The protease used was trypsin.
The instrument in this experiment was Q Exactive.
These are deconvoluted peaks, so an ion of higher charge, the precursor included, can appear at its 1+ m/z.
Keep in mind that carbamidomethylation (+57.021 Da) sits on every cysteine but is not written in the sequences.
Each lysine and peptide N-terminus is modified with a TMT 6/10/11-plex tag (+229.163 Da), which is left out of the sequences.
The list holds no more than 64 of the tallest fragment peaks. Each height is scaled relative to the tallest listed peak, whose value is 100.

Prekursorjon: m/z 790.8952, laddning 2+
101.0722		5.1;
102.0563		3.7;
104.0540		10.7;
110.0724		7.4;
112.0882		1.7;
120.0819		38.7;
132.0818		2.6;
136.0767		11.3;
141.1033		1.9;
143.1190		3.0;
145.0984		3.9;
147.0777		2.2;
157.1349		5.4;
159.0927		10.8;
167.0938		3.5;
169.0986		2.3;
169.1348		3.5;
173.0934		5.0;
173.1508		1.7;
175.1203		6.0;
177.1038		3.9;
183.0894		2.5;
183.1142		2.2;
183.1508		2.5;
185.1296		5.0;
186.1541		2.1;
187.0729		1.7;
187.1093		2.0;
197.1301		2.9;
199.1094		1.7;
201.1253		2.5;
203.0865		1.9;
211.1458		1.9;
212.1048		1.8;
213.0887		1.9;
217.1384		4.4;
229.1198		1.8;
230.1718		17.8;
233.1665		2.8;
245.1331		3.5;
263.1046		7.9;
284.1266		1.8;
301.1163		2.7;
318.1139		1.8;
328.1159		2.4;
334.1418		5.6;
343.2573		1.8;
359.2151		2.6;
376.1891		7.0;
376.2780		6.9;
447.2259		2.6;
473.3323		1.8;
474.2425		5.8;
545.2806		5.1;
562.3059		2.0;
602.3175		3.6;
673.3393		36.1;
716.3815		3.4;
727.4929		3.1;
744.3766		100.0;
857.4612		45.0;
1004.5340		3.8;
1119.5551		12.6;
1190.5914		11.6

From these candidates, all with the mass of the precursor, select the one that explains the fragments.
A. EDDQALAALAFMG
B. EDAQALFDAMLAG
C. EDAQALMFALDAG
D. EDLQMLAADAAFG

Choose B, EDAQALFDAMLAG. Ion types: b and y; matched: 2 for A, 10 for B, 7 for C and 2 for D.

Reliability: high
Marked peaks: imm Q 101.0722, imm E 102.0563, imm M 104.0540, imm F 120.0819, y2 147.0777, internal-AL-CO 157.1349, internal-AL 185.1296, internal-DA 187.0729, internal-AM 203.0865, internal-ML-CO 217.1384, cleaved tag 230.1718, internal-ML 245.1331, internal-FD 263.1046, internal-DAM 318.1139, internal-FDA 334.1418, b1 359.2151, internal-LFD 376.1891, internal-ALFD 447.2259, b2 474.2425, b3 545.2806, b4 673.3393, a5 716.3815, b5 744.3766, b6 857.4612, b7 1004.5340, b8 1119.5551, b9 1190.5914